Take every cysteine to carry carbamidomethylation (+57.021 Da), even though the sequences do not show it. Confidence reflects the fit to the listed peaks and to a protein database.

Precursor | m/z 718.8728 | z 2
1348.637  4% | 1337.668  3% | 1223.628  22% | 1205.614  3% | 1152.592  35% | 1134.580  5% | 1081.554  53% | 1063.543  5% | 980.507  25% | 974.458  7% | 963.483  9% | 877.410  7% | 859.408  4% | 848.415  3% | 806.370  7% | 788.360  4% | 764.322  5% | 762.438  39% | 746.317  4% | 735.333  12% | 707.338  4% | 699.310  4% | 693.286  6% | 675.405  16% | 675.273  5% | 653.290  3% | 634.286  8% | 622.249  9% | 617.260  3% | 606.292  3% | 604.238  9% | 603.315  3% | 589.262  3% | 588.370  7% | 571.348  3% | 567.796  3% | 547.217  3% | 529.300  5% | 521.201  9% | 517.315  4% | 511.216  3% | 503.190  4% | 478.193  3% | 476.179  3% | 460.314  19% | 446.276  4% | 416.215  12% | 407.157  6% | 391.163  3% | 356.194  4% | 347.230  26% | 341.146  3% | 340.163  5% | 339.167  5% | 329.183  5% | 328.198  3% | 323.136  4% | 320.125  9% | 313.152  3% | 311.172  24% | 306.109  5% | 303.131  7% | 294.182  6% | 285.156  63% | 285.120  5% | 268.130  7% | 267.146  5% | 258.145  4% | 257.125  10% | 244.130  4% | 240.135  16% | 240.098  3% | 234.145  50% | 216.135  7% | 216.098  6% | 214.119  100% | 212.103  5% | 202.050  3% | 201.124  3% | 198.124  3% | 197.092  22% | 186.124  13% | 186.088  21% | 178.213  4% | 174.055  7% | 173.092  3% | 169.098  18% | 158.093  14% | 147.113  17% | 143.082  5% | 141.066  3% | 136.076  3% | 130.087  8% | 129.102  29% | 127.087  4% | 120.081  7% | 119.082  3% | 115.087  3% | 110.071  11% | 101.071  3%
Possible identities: none found

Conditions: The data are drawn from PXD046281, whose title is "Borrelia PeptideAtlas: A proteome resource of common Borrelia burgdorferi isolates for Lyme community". The specimen is from Borreliella burgdorferi. Recorded for this sample: run type: fraction series; strain: B31-5A4; extract: total proteome, high pH reversed-phase fractionation; fraction: fraction 11.